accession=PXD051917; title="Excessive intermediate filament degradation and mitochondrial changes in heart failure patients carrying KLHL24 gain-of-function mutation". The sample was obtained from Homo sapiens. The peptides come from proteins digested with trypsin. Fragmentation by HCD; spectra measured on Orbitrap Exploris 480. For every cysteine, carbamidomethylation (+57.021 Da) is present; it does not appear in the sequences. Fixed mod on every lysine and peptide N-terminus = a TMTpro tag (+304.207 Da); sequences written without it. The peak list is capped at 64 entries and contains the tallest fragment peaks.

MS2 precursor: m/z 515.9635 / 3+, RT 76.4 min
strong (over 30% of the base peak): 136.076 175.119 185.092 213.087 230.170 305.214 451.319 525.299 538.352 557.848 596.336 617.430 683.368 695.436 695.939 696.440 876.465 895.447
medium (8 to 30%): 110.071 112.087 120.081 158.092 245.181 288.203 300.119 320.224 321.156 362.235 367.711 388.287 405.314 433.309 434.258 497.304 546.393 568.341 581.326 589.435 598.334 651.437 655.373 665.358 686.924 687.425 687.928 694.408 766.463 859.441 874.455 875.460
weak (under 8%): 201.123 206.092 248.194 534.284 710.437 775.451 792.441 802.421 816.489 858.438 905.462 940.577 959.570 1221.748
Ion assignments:
Y immonium	136.076
int(SPD)	300.119
cleaved tag	305.214
b1	362.235
y1-H2O	433.309
y1	451.319
a2	497.304
b2	525.299
y2	538.352
a3	568.341
b3	596.336
y3	651.437
a4	655.373
b4-H2O	665.358
b4	683.368
y4	766.463
b6	895.447
Suggested sequence: GYASPDLSK
ID confidence: very strong, 99%
Modifications: only the fixed ones | Elemental formula: C57[13C]14H114N12[15N]4O21 | Theoretical neutral mass: 1544.8696 Da | Precursor mass error: -0.6 ppm | Matched intensity: 41% | Backbone bonds with an ion: 8 of 8 | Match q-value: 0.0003 | From protein: RAF proto-oncogene serine/threonine-protein kinase (RAF1, P04049) | Residues: 564-572 | Taxon: Homo sapiens | Residues the ladder does not order: none